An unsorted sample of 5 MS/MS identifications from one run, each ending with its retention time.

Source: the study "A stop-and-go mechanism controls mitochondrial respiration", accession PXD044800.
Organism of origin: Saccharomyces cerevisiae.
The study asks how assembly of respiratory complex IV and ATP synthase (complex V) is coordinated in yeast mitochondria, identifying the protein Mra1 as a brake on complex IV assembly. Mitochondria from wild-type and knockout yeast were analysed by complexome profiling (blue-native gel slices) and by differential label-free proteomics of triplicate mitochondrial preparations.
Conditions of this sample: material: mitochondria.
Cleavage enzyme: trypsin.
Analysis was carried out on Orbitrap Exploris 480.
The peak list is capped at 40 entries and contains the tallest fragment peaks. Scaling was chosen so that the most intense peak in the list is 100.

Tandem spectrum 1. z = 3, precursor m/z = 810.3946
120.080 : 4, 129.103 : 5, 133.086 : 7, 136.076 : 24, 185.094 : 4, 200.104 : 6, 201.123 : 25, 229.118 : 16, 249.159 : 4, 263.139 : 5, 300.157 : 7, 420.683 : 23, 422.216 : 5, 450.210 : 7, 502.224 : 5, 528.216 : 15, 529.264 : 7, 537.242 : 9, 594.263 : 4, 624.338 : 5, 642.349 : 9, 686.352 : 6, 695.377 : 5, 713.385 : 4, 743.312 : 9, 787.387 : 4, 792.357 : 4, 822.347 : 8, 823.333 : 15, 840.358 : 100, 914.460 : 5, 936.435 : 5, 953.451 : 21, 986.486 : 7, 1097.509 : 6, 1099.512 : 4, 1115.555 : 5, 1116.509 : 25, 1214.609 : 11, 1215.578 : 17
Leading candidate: DIAQTLANSSNVVYLPSQHSGGGN
ID confidence: near certain
Next best: nothing close
Fragment ions:
120.080 : 4 (?), 129.103 : 5 (?), 133.086 : 7 (?), 136.076 : 24 (imm. Y), 185.094 : 4 (int(PS)), 200.104 : 6 (int(AQ)), 201.123 : 25 (a2), 229.118 : 16 (b2), 249.159 : 4 (?), 263.139 : 5 (int(VY)), 300.157 : 7 (b3), 420.683 : 23 (y9++), 422.216 : 5 (?), 450.210 : 7 (int(PSQH)), 502.224 : 5 (?), 528.216 : 15 (y6), 529.264 : 7 (b5), 537.242 : 9 (int(PSQHS)), 594.263 : 4 (int(PSQHSG)), 624.338 : 5 (b6-H2O), 642.349 : 9 (b6), 686.352 : 6 (?), 695.377 : 5 (b7-H2O), 713.385 : 4 (b7), 743.312 : 9 (y8), 787.387 : 4 (?), 792.357 : 4 (?), 822.347 : 8 (y9-H2O), 823.333 : 15 (y9-NH3), 840.358 : 100 (y9), 914.460 : 5 (b9), 936.435 : 5 (y10-NH3), 953.451 : 21 (y10), 986.486 : 7 (?), 1097.509 : 6 (b11-H2O), 1099.512 : 4 (?), 1115.555 : 5 (b11), 1116.509 : 25 (y11), 1214.609 : 11 (b12), 1215.578 : 17 (y12)
Retention time: 118.6 min

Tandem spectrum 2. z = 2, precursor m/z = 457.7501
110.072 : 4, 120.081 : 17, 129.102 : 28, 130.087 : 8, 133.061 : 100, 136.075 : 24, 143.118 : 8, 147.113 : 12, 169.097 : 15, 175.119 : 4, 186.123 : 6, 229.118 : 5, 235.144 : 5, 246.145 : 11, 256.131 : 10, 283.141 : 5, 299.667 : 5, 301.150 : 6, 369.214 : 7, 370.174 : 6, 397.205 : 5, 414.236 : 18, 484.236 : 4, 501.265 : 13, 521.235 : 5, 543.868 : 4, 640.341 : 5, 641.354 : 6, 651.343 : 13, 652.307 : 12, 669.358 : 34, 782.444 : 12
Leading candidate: GKDLSPAIN
ID confidence: near certain
Next best: nothing close
Fragment ions:
110.072 : 4 (?), 120.081 : 17 (?), 129.102 : 28 (?), 130.087 : 8 (?), 133.061 : 100 (y1), 136.075 : 24 (?), 143.118 : 8 (?), 147.113 : 12 (?), 169.097 : 15 (b2-NH3), 175.119 : 4 (?), 186.123 : 6 (b2), 229.118 : 5 (y2-NH3), 235.144 : 5 (?), 246.145 : 11 (y2), 256.131 : 10 (int(SPA)), 283.141 : 5 (b3-H2O), 299.667 : 5 (b6++), 301.150 : 6 (b3), 369.214 : 7 (int(LSPA)), 370.174 : 6 (?), 397.205 : 5 (b4-NH3), 414.236 : 18 (b4), 484.236 : 4 (b5-NH3), 501.265 : 13 (b5), 521.235 : 5 (?), 543.868 : 4 (?), 640.341 : 5 (?), 641.354 : 6 (?), 651.343 : 13 (b7-H2O), 652.307 : 12 (?), 669.358 : 34 (b7), 782.444 : 12 (b8)
Retention time: 49.5 min

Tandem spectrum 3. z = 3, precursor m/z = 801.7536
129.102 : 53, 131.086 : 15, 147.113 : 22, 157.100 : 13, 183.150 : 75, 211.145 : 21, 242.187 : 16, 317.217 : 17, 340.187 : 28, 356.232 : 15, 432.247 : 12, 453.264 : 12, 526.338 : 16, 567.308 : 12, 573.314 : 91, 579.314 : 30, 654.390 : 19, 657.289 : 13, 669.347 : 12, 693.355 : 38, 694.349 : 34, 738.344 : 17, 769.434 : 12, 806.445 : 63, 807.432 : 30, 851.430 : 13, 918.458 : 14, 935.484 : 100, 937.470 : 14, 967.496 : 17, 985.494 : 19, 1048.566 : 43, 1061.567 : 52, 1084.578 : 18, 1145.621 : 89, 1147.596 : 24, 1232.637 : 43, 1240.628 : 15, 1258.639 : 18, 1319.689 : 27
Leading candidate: LKNAVQN(+0.98)ESVSSPIELNFDAVK
ID confidence: very likely
Next best: LKNAVQ(+0.98)NESVSSPIELNFDAVK [long shot]
The peaks do not settle the modification site.
Fragment ions (first sequence):
129.102 : 53 (y1-H2O), 131.086 : 15 (?), 147.113 : 22 (y1), 157.100 : 13 (?), 183.150 : 75 (int(PI-CO)), 211.145 : 21 (int(PI)), 242.187 : 16 (b2), 317.217 : 17 (y3), 340.187 : 28 (int(PIE)), 356.232 : 15 (b3), 432.247 : 12 (y4), 453.264 : 12 (?), 526.338 : 16 (b5), 567.308 : 12 (?), 573.314 : 91 (y10++), 579.314 : 30 (y5), 654.390 : 19 (b6), 657.289 : 13 (?), 669.347 : 12 (b13-H2O++), 693.355 : 38 (y6), 694.349 : 34 (?), 738.344 : 17 (?), 769.434 : 12 (b7), 806.445 : 63 (y7), 807.432 : 30 (?), 851.430 : 13 (?), 918.458 : 14 (y8-NH3), 935.484 : 100 (y8), 937.470 : 14 (?), 967.496 : 17 (b9-H2O), 985.494 : 19 (b9), 1048.566 : 43 (y9), 1061.567 : 52 (?), 1084.578 : 18 (b10), 1145.621 : 89 (y10), 1147.596 : 24 (?), 1232.637 : 43 (y11), 1240.628 : 15 (b12-H2O), 1258.639 : 18 (b12), 1319.689 : 27 (y12)
Retention time: 112.5 min

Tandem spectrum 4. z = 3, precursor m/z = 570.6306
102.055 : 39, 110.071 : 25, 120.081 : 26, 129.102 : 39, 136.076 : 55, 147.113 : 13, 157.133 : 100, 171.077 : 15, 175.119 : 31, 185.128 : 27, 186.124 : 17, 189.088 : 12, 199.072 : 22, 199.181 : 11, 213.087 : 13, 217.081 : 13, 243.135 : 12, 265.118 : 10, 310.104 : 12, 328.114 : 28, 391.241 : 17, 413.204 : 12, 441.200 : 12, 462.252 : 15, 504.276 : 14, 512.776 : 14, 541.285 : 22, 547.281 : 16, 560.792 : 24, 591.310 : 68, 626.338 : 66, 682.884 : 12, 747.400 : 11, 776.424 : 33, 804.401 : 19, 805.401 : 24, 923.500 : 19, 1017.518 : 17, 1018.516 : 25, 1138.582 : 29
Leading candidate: ESELLGGTFK(+57.02)STLDR
ID confidence: very likely
Next best: nothing close
Fragment ions:
102.055 : 39 (a1), 110.071 : 25 (?), 120.081 : 26 (imm. F), 129.102 : 39 (?), 136.076 : 55 (?), 147.113 : 13 (?), 157.133 : 100 (?), 171.077 : 15 (?), 175.119 : 31 (y1), 185.128 : 27 (?), 186.124 : 17 (?), 189.088 : 12 (a2), 199.072 : 22 (b2-H2O), 199.181 : 11 (?), 213.087 : 13 (?), 217.081 : 13 (b2), 243.135 : 12 (int(EL)), 265.118 : 10 (?), 310.104 : 12 (?), 328.114 : 28 (b3-H2O), 391.241 : 17 (?), 413.204 : 12 (?), 441.200 : 12 (b4-H2O), 462.252 : 15 (y7++), 504.276 : 14 (y4), 512.776 : 14 (y8++), 541.285 : 22 (y9++), 547.281 : 16 (?), 560.792 : 24 (y10-H2O++), 591.310 : 68 (y5), 626.338 : 66 (y11++), 682.884 : 12 (y12++), 747.400 : 11 (y13++), 776.424 : 33 (y6), 804.401 : 19 (?), 805.401 : 24 (?), 923.500 : 19 (y7), 1017.518 : 17 (?), 1018.516 : 25 (?), 1138.582 : 29 (y10)
Retention time: 97.9 min

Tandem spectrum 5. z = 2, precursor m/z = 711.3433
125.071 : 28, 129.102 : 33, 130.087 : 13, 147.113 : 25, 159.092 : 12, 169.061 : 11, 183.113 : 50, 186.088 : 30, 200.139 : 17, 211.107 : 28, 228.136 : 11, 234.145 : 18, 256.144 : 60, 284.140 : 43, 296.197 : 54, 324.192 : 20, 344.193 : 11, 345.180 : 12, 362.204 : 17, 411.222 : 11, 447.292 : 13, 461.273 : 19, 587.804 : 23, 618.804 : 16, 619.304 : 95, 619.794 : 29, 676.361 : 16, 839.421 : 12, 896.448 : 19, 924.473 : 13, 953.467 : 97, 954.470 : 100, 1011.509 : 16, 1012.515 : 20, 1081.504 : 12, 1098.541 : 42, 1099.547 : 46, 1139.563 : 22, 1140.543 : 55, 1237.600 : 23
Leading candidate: ANPWGGYSQVQSK
ID confidence: near certain
Next best: nothing close
Fragment ions:
125.071 : 28 (?), 129.102 : 33 (y1-H2O), 130.087 : 13 (y1-NH3), 147.113 : 25 (y1), 159.092 : 12 (imm. W), 169.061 : 11 (b2-NH3), 183.113 : 50 (?), 186.088 : 30 (b2), 200.139 : 17 (?), 211.107 : 28 (?), 228.136 : 11 (?), 234.145 : 18 (y2), 256.144 : 60 (?), 284.140 : 43 (?), 296.197 : 54 (?), 324.192 : 20 (?), 344.193 : 11 (y3-H2O), 345.180 : 12 (y3-NH3), 362.204 : 17 (y3), 411.222 : 11 (?), 447.292 : 13 (?), 461.273 : 19 (y4), 587.804 : 23 (?), 618.804 : 16 (y11++), 619.304 : 95 (?), 619.794 : 29 (?), 676.361 : 16 (y6), 839.421 : 12 (y7), 896.448 : 19 (y8), 924.473 : 13 (?), 953.467 : 97 (y9), 954.470 : 100 (y9 M+1), 1011.509 : 16 (?), 1012.515 : 20 (?), 1081.504 : 12 (?), 1098.541 : 42 (?), 1099.547 : 46 (?), 1139.563 : 22 (?), 1140.543 : 55 (?), 1237.600 : 23 (?)
Retention time: 76.2 min